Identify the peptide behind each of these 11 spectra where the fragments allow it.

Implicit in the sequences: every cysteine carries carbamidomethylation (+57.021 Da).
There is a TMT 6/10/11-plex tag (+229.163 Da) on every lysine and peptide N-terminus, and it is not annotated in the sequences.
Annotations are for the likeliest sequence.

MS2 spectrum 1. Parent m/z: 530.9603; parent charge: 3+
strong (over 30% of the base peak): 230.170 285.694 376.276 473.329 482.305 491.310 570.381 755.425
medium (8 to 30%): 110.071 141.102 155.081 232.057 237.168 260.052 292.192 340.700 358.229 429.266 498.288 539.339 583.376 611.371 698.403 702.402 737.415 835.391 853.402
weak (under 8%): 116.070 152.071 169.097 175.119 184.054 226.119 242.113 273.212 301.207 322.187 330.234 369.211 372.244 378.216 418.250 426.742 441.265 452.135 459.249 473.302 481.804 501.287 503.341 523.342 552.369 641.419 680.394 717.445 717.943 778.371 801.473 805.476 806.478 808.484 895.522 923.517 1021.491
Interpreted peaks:
376.276 → y1 +K
473.329 → y2 +P
237.168 → y2++
570.381 → y3 +P
285.694 → y3++
641.419 → y4 +A
358.229 → b1 +Q
429.266 → b2 +A
853.402 → b6
1021.491 → b8 +PA
552.369 → y3-H2O
498.288 → b3-H3PO4
611.371 → b4-H3PO4
698.403 → b5-H3PO4
778.371 → b5-H2O
755.425 → b6-H3PO4
835.391 → b6-H2O
923.517 → b8-H3PO4
330.234 → a1
141.102 → PA-CO internal
155.081 → GP internal
169.097 → PA internal
226.119 → GPA internal
242.113 → SGP internal
230.170 → intact tag
Ranking:
#1 QAS[+79.9663]ISGPAPPK | confident
Modifications: phosphorylation on S3 | Precursor error: +0.4 ppm | Cleavages seen: 7 of 10 | Stretches of unproven order: S3-G6

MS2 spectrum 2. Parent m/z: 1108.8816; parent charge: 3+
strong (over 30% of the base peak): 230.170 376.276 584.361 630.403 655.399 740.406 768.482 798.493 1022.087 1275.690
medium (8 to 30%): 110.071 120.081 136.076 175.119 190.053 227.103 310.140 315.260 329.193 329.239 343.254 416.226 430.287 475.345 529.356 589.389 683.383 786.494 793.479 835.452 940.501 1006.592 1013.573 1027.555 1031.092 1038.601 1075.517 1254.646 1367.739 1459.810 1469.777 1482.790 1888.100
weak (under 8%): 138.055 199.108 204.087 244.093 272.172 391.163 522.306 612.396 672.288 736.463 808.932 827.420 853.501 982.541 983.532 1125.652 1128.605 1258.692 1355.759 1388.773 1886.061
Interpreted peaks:
175.119 → y1 +R
272.172 → y2 +P
329.193 → y3 +G
416.226 → y4 +S
683.383 → y7 +PGI
740.406 → y8 +G
1027.555 → y11 +SSL
1128.605 → y12 +T
329.239 → b1 +V
430.287 → b2 +T
529.356 → b3 +V
630.403 → b4 +T
798.493 → b6 +PA
1469.777 → b12
1254.646 → y14-H3PO4
1367.739 → y15-H3PO4
612.396 → b4-H2O
391.163 → ENF internal
672.288 → PETTEN internal
120.081 → imm(F)
230.170 → intact tag
Ranking:
#1 VTVTPAPETTENFQDLGS[+79.9663]TSSLGPGISGPR | fairly confident
Modifications: phosphorylation on S18 | Precursor error: +3.1 ppm | Cleavages seen: 14 of 29 | Protein: TBC1 domain family, member 10b (Predicted) (Tbc1d10b, A6I9M3) | Stretches of unproven order: P5-A6, P7-N12, F13-S18, S20-L22, P24-I26

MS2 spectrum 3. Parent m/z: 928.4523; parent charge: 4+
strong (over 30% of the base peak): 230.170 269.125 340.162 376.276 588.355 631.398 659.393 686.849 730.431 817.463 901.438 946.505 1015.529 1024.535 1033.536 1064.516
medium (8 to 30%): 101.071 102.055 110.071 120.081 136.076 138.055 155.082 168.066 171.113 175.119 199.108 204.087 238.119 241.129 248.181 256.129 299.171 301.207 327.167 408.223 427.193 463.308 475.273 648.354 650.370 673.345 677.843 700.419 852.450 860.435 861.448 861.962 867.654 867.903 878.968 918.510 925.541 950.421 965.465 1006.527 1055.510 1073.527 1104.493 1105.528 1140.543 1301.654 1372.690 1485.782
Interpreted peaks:
376.276 → y1 +K
463.308 → y2 +S
631.398 → y4 +PA
950.421 → y14++
301.207 → b1 +A
475.273 → b3 +SS
588.355 → b4 +L
659.393 → b5 +A
730.431 → b6 +A
817.463 → b7 +S
946.505 → b8 +E
1033.536 → b9 +S
1301.654 → b12 +PGN
1372.690 → b13 +A
1485.782 → b14 +L
700.419 → y5-H3PO4
673.345 → y10-H3PO4++
901.438 → y14-H3PO4++
965.465 → y16-H3PO4++
1064.516 → y18-H3PO4++
1104.493 → y18-H2O++
1015.529 → b9-H2O
918.510 → a8
155.082 → PG internal
171.113 → PT-CO internal
199.108 → PT internal
238.119 → PTG-H2O internal
256.129 → PTG internal
269.125 → PGN internal
299.171 → NAL internal
327.167 → PTGA internal
340.162 → PGNA internal
101.071 → imm(Q)
102.055 → imm(E)
230.170 → intact tag
Ranking:
#1 ASSLAASESPGNALPTGAPETEPRS[+79.9663]PQS[+79.9663]PASK | confident
Modifications: phosphorylation on S25 and phosphorylation on S28 | Precursor error: +4.2 ppm | Cleavages seen: 15 of 31 | Protein: NHS like 3 (Nhsl3, A0A8I6B5N9) | Stretches of unproven order: P10-N12, P15-A18, P19-S28, P29-A30

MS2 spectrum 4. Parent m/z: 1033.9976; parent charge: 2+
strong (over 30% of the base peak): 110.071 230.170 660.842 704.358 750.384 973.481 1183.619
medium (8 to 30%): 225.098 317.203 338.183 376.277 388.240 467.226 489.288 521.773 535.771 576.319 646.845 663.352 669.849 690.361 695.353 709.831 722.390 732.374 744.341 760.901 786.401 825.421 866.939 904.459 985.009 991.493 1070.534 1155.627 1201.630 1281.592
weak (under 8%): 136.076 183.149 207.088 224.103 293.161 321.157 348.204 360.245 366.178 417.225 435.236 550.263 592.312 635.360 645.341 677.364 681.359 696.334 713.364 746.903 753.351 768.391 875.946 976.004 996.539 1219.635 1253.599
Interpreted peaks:
786.401 → y7
996.539 → y9 +PL
317.203 → b1 +S
388.240 → b2 +A
489.288 → b3 +T
576.319 → b4 +S
663.352 → b5 +S
750.384 → b6 +S
904.459 → b8 +PG
1281.592 → b11 +S[+79.9663]PL
709.831 → b12++ +H
753.351 → b13++ +S
768.391 → y7-H2O
1219.635 → y12-H3PO4
645.341 → b5-H2O
732.374 → b6-H2O
973.481 → b9-H3PO4
1070.534 → b10-H3PO4
1183.619 → b11-H3PO4
660.842 → b12-H3PO4++
704.358 → b13-H3PO4++
744.341 → b13-H2O++
760.901 → b14-H3PO4++
825.421 → b15-H3PO4++
875.946 → b16-H3PO4++
360.245 → a2
635.360 → a5
722.390 → a6
1253.599 → a11
985.009 → prec-H3PO4++
207.088 → HS-H2O internal
225.098 → HS internal
338.183 → LHS internal
348.204 → PLH internal
435.236 → PLHS internal
467.226 → HSLE internal
677.364 → PLHSLE internal
110.071 → imm(H)
230.170 → intact tag
Ranking:
#1 SATSSSPGS[+79.9663]PLHSLETSL | leaning
#2 SATSSSPGS[+79.9663]PIHSLETSL | doubtful

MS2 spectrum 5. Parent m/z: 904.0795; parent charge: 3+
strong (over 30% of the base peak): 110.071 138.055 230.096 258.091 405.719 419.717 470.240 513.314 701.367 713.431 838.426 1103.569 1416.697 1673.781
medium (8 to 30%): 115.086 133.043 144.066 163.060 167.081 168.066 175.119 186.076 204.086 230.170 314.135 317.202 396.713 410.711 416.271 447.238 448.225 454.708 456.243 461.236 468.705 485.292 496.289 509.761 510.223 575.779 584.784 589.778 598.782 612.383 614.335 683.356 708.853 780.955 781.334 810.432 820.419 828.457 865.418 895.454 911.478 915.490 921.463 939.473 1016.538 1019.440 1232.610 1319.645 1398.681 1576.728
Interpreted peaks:
175.119 → y1 +R
513.314 → y4 +PLQ
612.383 → y5 +V
713.431 → y6 +T
828.457 → y7 +D
915.490 → y8 +S
1016.538 → y9 +T
1103.569 → y10 +S
1232.610 → y11 +E
1319.645 → y12 +S
1416.697 → y13 +P
708.853 → y13++
1576.728 → y14 +C
1673.781 → y15 +P
317.202 → b1 +S
416.271 → b2 +V
468.705 → b6++
496.289 → y4-NH3
1398.681 → y13-H2O
485.292 → b3-H3PO4
614.335 → b4-H3PO4
701.367 → b5-H3PO4
781.334 → b5-H2O
838.426 → b6-H3PO4
419.717 → b6-H3PO4++
939.473 → b7-H3PO4
1019.440 → b7-H2O
470.240 → b7-H3PO4++
510.223 → b7-H2O++
598.782 → b9-H3PO4++
230.096 → PC-CO internal
258.091 → PC internal
314.135 → PSE internal
110.071 → imm(H)
133.043 → imm(C(cam))
230.170 → intact tag
Ranking:
#1 SVS[+79.9663]ESHTPCPSESTSDTVPLQR | fairly confident
Modifications: phosphorylation on S3 | Precursor error: +0.4 ppm | Cleavages seen: 16 of 21 | Stretches of unproven order: S3-H6, P19-Q21

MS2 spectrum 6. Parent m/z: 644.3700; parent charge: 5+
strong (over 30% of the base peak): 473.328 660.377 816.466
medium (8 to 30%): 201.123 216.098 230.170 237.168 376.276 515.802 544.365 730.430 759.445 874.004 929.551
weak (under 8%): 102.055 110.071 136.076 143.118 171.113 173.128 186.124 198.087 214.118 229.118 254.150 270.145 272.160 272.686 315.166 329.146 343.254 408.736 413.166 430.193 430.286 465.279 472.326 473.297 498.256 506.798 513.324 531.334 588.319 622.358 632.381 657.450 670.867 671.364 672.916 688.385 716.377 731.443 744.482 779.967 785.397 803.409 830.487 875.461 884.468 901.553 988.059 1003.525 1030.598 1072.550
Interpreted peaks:
376.276 → y1 +K
473.328 → y2 +P
237.168 → y2++
544.365 → y3 +A
272.686 → y3++
657.450 → y4 +I
744.482 → y5 +S
672.916 → y8++ +KDQ
730.430 → y9++ +D
779.967 → y10++ +V
830.487 → y11++ +T
874.004 → y12++ +S
988.059 → y14++ +DL
343.254 → b1 +I
430.286 → b2 +S
531.334 → b3 +T
660.377 → b4 +E
759.445 → b5 +V
816.466 → b6 +G
929.551 → b7 +I
1030.598 → b8 +T
513.324 → b3-H2O
632.381 → a4
901.553 → a7
143.118 → GI-CO internal
171.113 → GI internal
173.128 → LS-CO internal
186.124 → NV-CO internal
198.087 → TN-H2O internal
201.123 → LS internal
214.118 → NV internal
216.098 → TN internal
229.118 → EV internal
254.150 → GIT-H2O internal
272.160 → GIT internal
315.166 → TNV internal
329.146 → NVD internal
430.193 → TNVD internal
588.319 → DKD internal
688.385 → KDQS internal
716.377 → DKDQ internal
102.055 → imm(E)
230.170 → intact tag
Ranking:
#1 ISTEVGITNVDLSTVDKDQSIAPK | confident
Modifications: only the fixed ones | Precursor error: +2.3 ppm | Cleavages seen: 19 of 23 | Protein: Dolichyl-diphosphooligosaccharide--protein glycosyltransferase subunit 2 (Rpn2, P25235) | Stretches of unproven order: N9-V10, D11-L12, K17-Q19

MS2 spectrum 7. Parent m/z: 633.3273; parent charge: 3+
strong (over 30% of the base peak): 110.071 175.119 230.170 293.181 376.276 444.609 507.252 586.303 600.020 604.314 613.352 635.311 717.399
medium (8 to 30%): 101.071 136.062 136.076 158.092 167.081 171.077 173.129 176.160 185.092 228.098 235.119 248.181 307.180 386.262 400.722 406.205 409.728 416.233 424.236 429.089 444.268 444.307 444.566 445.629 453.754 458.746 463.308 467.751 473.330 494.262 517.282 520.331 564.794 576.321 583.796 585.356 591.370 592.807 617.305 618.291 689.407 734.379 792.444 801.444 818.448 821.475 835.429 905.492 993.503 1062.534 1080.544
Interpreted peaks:
175.119 → y1 +R
406.205 → y4 +SSG
507.252 → y5 +T
635.311 → y6 +Q
734.379 → y7 +V
835.429 → y8 +T
993.503 → y10 +GT
416.233 → b2 +AD
517.282 → b3 +T
604.314 → b4 +S
717.399 → b5 +L
818.448 → b6 +T
158.092 → y1-NH3
617.305 → y6-H2O
586.303 → b4-H2O
576.321 → a4
689.407 → a5
101.071 → imm(Q)
230.170 → intact tag
Ranking:
#1 ADTSLTSGTTVQTSSGR | confident
Modifications: only the fixed ones | Precursor error: +0.5 ppm | Cleavages seen: 12 of 16 | Protein: Synaptopodin-2 (Synpo2, D4A702) | Stretches of unproven order: A1-D2, G8-T9, S14-G16

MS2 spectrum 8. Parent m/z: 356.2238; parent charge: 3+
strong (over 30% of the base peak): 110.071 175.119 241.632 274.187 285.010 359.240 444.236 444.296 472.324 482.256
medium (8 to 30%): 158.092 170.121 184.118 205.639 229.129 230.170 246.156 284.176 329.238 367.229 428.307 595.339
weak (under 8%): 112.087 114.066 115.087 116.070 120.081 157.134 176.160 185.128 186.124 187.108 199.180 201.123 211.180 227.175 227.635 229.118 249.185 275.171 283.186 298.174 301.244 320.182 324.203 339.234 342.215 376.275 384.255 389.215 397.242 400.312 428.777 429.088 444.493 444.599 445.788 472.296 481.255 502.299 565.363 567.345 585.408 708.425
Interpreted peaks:
175.119 → y1 +R
246.156 → y2 +A
359.240 → y3 +L
472.324 → y4 +L
585.408 → y5 +L
367.229 → b1 +H
184.118 → b1++
482.256 → b2 +D
241.632 → b2++
595.339 → b3 +L
298.174 → b3++
708.425 → b4 +L
158.092 → y1-NH3
229.129 → y2-NH3
342.215 → y3-NH3
339.234 → a1
567.345 → a3
157.134 → LA-CO internal
185.128 → LA internal
199.180 → LL-CO internal
201.123 → DL-CO internal
227.175 → LL internal
229.118 → DL internal
110.071 → imm(H)
112.087 → imm(R-NH3)
230.170 → intact tag
Ranking:
#1 HDLLLAR | confident
Modifications: only the fixed ones | Precursor error: -0.2 ppm | Cleavages seen: 6 of 6 | Protein: G-protein-signaling modulator 1 (Gpsm1, Q9R080) | Stretches of unproven order: none

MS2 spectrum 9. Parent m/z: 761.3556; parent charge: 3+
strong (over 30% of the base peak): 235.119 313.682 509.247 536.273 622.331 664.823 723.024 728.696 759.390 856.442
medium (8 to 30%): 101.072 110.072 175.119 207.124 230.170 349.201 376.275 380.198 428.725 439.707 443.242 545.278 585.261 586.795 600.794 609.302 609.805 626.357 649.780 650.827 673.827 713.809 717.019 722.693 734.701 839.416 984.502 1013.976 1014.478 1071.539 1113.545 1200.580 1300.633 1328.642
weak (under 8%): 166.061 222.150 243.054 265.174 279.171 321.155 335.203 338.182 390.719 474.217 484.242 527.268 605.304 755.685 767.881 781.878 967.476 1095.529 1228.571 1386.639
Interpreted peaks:
175.119 → y1 +R
338.182 → y2 +Y
509.247 → y4 +GN
622.331 → y5 +I
759.390 → y6 +H
380.198 → y6++
856.442 → y7 +P
428.725 → y7++
984.502 → y8 +Q
1113.545 → y9 +E
1228.571 → y10 +D
1386.639 → y12 +SA
222.150 → b2++ +GR
279.171 → b3++ +N
585.261 → b9++
649.780 → b10++ +E
713.809 → b11++ +Q
321.155 → y2-NH3
605.304 → y5-NH3
839.416 → y7-NH3
967.476 → y8-NH3
484.242 → y8-NH3++
1095.529 → y9-H2O
626.357 → b4-H3PO4
313.682 → b4-H3PO4++
349.201 → b5-H3PO4++
439.707 → b6-H2O++
443.242 → b7-H3PO4++
1071.539 → b9-H3PO4
536.273 → b9-H3PO4++
1200.580 → b10-H3PO4
600.794 → b10-H3PO4++
1328.642 → b11-H3PO4
664.823 → b11-H3PO4++
781.878 → b13-H3PO4++
728.696 → prec-H3PO4+++
755.685 → prec-NH3+++
207.124 → PH-CO internal
235.119 → PH internal
101.072 → imm(Q)
110.072 → imm(H)
230.170 → intact tag
Ranking:
#1 GRNS[+79.9663]ATSADEQPHIGNYR | confident
Modifications: phosphorylation on S4 | Precursor error: +0.4 ppm | Cleavages seen: 12 of 17 | Protein: Serine/threonine-protein kinase MARK2 (Mark2, O08679) | Stretches of unproven order: G1-R2, S4-T6, S7-A8, G15-N16

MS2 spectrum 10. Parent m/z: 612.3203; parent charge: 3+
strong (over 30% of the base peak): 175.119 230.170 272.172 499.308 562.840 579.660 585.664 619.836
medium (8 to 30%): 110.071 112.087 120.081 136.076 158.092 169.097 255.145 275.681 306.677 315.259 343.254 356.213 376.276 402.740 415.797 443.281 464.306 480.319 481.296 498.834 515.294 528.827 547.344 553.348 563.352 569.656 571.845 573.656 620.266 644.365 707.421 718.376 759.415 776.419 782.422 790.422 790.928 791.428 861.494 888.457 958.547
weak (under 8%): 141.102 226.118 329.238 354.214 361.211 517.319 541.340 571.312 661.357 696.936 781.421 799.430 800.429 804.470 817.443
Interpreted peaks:
175.119 → y1 +R
272.172 → y2 +P
707.421 → y7
354.214 → y7++
804.470 → y8 +P
402.740 → y8++
861.494 → y9 +G
958.547 → y10 +P
515.294 → y11++ +A
158.092 → y1-NH3
255.145 → y2-NH3
356.213 → b2-H3PO4
620.266 → b4-H2O
579.660 → prec-H3PO4+++
226.118 → APG internal
112.087 → imm(R-NH3)
230.170 → intact tag
Ranking:
#1 GS[+79.9663]PSPAAPGPPAGPLPR | fairly confident
#2 GSPS[+79.9663]PAAPGPPAGPLPR | doubtful
Modifications: phosphorylation on S2 | Precursor error: +2.7 ppm | Cleavages seen: 7 of 16 | Protein: Capping protein regulator and myosin 1 linker 2 (Carmil2, A0A8I6AF10) | Stretches of unproven order: G1-A6, P11-L15

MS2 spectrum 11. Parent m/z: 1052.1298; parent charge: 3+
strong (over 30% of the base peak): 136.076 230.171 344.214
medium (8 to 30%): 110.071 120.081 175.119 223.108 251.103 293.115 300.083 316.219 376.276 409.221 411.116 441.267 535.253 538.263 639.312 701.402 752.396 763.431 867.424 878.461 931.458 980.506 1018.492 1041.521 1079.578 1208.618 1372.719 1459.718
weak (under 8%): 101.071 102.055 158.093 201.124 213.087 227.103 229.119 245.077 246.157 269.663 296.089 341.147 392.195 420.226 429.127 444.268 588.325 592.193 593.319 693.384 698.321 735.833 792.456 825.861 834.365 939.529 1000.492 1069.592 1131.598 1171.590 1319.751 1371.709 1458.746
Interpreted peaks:
175.119 → y1 +R
246.157 → y2 +A
409.221 → y3 +Y
538.263 → y4 +E
639.312 → y5 +T
752.396 → y6 +L
867.424 → y7 +D
980.506 → y8 +L
1079.578 → y9 +V
1208.618 → y10 +E
834.365 → y13++ +ES[+79.9663]Y
344.214 → b1 +N
441.267 → b2 +P
763.431 → b5 +PPQ
878.461 → b6 +D
1041.521 → b7 +Y
158.093 → y1-NH3
392.195 → y3-NH3
316.219 → a1
201.124 → EV-CO internal
229.119 → EV internal
245.077 → DE internal
293.115 → YE internal
341.147 → PQD internal
420.226 → PPPQ internal
535.253 → PPPQD internal
698.321 → PPPQDY internal
101.071 → imm(Q)
102.055 → imm(E)
136.076 → imm(Y)
230.171 → intact tag
Ranking:
#1 NPPPQDYESDDES[+79.9663]YEVLDLTEYAR | tentative
#2 NPPPQDYES[+79.9663]DDESYEVLDLTEYAR | doubtful
#3 NPPPQDYESDDESY[+79.9663]EVLDLTEYAR | doubtful
Protein: FUN14 domain-containing protein 1 (Fundc1, Q5BJS4)

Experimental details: The specimen is from Rattus norvegicus. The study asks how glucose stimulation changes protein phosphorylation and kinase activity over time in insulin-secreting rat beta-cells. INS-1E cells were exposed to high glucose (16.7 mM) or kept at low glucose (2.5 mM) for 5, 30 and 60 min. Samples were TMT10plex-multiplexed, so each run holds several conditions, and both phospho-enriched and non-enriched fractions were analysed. Protein digestion was performed with trypsin. These spectra were measured on LTQ Orbitrap Elite.